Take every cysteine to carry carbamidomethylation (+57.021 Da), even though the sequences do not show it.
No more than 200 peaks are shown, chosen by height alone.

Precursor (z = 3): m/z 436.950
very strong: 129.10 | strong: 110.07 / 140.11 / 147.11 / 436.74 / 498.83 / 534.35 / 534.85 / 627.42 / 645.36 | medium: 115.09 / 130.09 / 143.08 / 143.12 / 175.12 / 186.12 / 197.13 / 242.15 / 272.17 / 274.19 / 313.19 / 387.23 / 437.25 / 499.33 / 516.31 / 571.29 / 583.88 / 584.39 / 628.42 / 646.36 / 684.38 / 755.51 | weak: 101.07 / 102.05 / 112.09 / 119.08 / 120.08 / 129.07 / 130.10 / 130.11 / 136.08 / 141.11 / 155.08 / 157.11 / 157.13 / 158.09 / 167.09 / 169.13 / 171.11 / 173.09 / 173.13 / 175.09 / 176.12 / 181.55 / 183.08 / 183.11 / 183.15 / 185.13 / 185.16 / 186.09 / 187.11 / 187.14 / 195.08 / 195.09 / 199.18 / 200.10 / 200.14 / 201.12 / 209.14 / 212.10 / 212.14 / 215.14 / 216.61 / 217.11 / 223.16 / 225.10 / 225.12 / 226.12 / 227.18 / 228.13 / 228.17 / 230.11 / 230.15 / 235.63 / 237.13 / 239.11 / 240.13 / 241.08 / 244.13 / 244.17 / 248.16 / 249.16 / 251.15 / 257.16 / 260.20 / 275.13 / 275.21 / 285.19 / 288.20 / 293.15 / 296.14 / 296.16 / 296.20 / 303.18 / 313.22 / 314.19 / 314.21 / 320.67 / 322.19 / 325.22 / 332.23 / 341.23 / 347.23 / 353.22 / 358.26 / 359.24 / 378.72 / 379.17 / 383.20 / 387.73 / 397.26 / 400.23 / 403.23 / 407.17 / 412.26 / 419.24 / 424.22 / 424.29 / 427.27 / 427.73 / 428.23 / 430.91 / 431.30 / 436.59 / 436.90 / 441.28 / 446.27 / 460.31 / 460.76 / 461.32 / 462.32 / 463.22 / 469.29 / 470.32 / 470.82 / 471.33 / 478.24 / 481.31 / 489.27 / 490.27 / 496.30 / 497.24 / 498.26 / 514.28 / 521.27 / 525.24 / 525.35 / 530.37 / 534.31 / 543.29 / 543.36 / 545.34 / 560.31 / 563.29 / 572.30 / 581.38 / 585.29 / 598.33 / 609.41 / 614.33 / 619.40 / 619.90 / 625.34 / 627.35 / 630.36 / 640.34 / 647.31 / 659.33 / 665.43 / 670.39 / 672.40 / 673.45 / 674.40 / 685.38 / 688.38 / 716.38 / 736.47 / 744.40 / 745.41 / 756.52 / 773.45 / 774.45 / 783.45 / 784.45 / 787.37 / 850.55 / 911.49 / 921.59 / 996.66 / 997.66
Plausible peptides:
1. AAVAGK(+56.03)KPVVGKK [good]
Explained intensity: 38%
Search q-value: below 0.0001
Protein: Large ribosomal subunit protein uL4 (RPL4, P36578)
Position in protein: 369-381
Protein's organism: Homo sapiens
Residues whose order the peaks leave open: none
Peak annotations: y1 147.11, y2 275.21, y3 332.23, y4 431.30, y5 530.37, y6 627.42, y6²⁺ 314.21, y7 755.51, y8²⁺ 470.32, y9 996.66, y9²⁺ 498.83, y10²⁺ 534.35, y11²⁺ 583.88, y12²⁺ 619.40, b2 143.08, b3 242.15, b4 313.19, y1-H2O 129.10, y1-NH3 130.09, a2 115.09, a4 285.19, int. VAG 228.13, int. PVV 296.20, int. KPV 325.22, int. PVVG 353.22, int. VAGK(+56.03) 412.26, int. KPVV 424.29, int. AGK(+56.03)K 441.28, int. PVVGK 481.31, y1-H2O iso1 130.11, b4 iso1 314.19, y8²⁺ iso1 470.82, y9²⁺ iso1 499.33, y10²⁺ iso1 534.85, y11²⁺ iso1 584.39, y12²⁺ iso1 619.90, y6 iso1 628.42, y7 iso1 756.52, y9 iso1 997.66

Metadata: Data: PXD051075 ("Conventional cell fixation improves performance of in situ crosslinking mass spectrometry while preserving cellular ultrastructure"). Organisms in this study: Escherichia coli and Homo sapiens. Proteins were subjected to digestion with trypsin. Precursors were fragmented using HCD; instrument: Orbitrap Eclipse.